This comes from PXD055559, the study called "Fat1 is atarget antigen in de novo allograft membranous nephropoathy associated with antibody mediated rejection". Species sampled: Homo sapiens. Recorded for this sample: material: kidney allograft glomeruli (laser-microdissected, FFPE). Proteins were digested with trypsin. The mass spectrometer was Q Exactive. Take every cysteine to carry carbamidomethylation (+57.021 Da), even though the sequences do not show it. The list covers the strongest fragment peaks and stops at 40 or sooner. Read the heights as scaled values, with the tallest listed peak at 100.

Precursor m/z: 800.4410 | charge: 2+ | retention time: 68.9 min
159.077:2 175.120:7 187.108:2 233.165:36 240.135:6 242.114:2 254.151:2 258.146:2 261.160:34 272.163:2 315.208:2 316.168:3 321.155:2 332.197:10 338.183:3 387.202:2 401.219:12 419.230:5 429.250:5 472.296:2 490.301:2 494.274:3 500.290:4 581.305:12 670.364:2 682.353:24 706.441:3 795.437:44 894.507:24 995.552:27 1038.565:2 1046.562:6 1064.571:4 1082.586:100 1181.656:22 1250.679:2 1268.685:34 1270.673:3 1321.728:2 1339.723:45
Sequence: FLASVSTVLTSK[+27.9949]YR (90%)
Modified residues: formylation on K12
Molecular formula: C73H118N18O22
Calculated mass: 1598.8668 Da
Bond coverage: 12 of 13
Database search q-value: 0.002
Species: Homo sapiens
Order not shown by the fragments: F1-L2
Ions assigned: 175.120: y1, 338.183: y2, 494.274: y3, 581.305: y4, 682.353: y5, 795.437: y6, 894.507: y7, 995.552: y8, 1082.586: y9, 1181.656: y10, 1268.685: y11, 1339.723: y12, 670.364: y12++, 261.160: b2, 332.197: b3, 419.230: b4, 321.155: y2-NH3, 1064.571: y9-H2O, 1250.679: y11-H2O, 401.219: b4-H2O, 500.290: b5-H2O, 233.165: a2, 159.077: int. AS, 187.108: int. SV, 240.135: int. ASV-H2O, 254.151: int. LAS-H2O, 258.146: int. ASV, 272.163: int. LAS